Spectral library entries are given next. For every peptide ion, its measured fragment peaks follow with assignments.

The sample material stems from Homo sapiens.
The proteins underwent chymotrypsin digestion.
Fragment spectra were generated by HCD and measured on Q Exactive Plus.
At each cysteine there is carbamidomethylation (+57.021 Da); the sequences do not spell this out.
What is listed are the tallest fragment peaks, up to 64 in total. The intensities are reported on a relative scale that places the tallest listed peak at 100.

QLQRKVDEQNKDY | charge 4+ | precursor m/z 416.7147
101.071	14	a_1
102.055	12	immonium E
110.072	15	?
119.049	9	?
120.081	13	?
129.066	8	?
129.102	61	?
136.076	100	immonium Y
139.087	6	?
165.055	22	?
182.081	30	y_1
196.145	6	?
197.129	26	?
199.108	6	?
209.092	13	?
214.155	6	a_2
226.119	22	?
243.145	7	NK internal
251.103	6	?
284.167	9	?
297.107	10	y_2
337.151	6	?
345.197	6	?
353.183	5	b_3-17
354.730	15	?
358.174	12	NKD internal
359.722	12	?
368.728	15	b_6-17^2
392.199	7	?
407.954	7	?
408.209	9	?
410.554	7	?
425.203	14	y_3
425.748	17	b_7-18^2
426.242	39	b_7-17^2
433.556	11	?
469.202	9	?
471.897	9	?
477.572	12	?
477.905	13	?
481.263	8	?
481.758	6	?
483.248	18	?
483.578	20	?
488.924	9	?
489.253	25	?
490.270	16	b_8-18^2
498.782	12	?
499.276	26	b_8^2
507.790	6	?
508.294	6	b_4-18
509.283	14	b_4-17
526.314	7	b_4
539.246	15	y_4
543.936	9	?
545.785	6	?
554.797	6	b_9-17^2
559.794	11	?
603.308	6	?
611.817	6	b_10-17^2
637.379	13	b_5-17
650.280	6	y_5-17
736.448	6	b_6-17
851.475	6	b_7-17
ID confidence: almost certain

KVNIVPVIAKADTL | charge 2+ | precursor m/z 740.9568
101.071	14	?
104.053	13	?
110.071	20	?
120.081	43	?
129.102	100	?
136.075	28	?
165.054	11	?
166.086	14	?
167.056	17	?
169.133	9	?
171.112	9	?
173.128	12	?
178.053	12	?
182.081	29	?
183.149	25	?
187.144	10	?
197.127	13	?
200.139	12	?
201.123	20	?
210.024	25	?
215.139	23	y_2-18
228.133	17	?
229.154	15	?
239.095	10	?
242.149	20	?
263.139	13	?
268.165	10	?
272.160	23	?
299.061	48	?
310.212	13	IVP internal
325.186	16	b_3-17
327.202	23	VNI internal
342.213	10	b_3
353.181	28	?
359.029	27	?
381.250	11	PVIA internal
415.036	13	?
424.218	9	?
427.300	13	a_4
455.297	14	b_4
473.222	19	?
499.267	12	?
509.348	17	?
515.768	15	?
526.373	28	a_5
547.306	10	y_5
554.365	45	b_5
618.346	15	y_6
620.302	27	?
624.883	12	b_12^2
627.372	24	y_12^2
628.299	12	?
695.413	15	?
712.445	11	?
722.442	46	?
723.428	15	?
796.450	11	?
909.525	12	y_9-18
927.551	70	y_9
945.432	11	?
967.616	12	?
1026.620	14	y_10
1239.581	11	?
1240.602	14	?
ID confidence: almost certain

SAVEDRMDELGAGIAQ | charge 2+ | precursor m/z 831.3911
110.072	16	?
120.081	23	?
129.066	11	y_1-18
129.102	45	?
130.050	33	y_1-17
136.076	27	?
143.118	19	AV-28 internal
147.076	89	y_1
159.076	18	b_2
171.113	21	AV internal
182.081	33	?
187.072	24	?
201.087	24	y_2-17
210.025	23	?
212.102	13	?
215.139	14	?
216.097	37	?
217.082	11	?
218.113	100	y_2
229.154	19	?
242.150	14	LGA internal
251.103	11	?
279.098	30	?
293.113	30	?
299.134	15	?
300.154	11	AVE internal
357.176	15	?
378.167	20	?
379.169	20	?
516.276	13	y_6
517.215	10	b_9^2
582.290	15	?
591.363	19	?
602.267	11	b_11^2
657.296	12	b_13-18^2
700.330	11	?
713.395	15	?
751.860	15	?
822.389	14	parent-18^2
825.699	11	?
899.109	11	?
904.385	11	b_8
946.409	10	?
1033.424	24	b_9
1053.529	14	?
1123.533	10	?
1124.557	17	?
1146.496	28	b_10
1181.585	22	?
1203.527	16	b_11
1204.587	35	?
1205.571	30	?
1266.652	12	?
1274.558	31	b_12
1275.579	17	?
1294.664	12	?
1331.588	75	b_13
1333.621	15	?
1351.664	17	?
1416.652	24	?
1444.670	40	b_14
1445.650	24	?
1515.682	16	?
1546.555	11	?
ID confidence: almost certain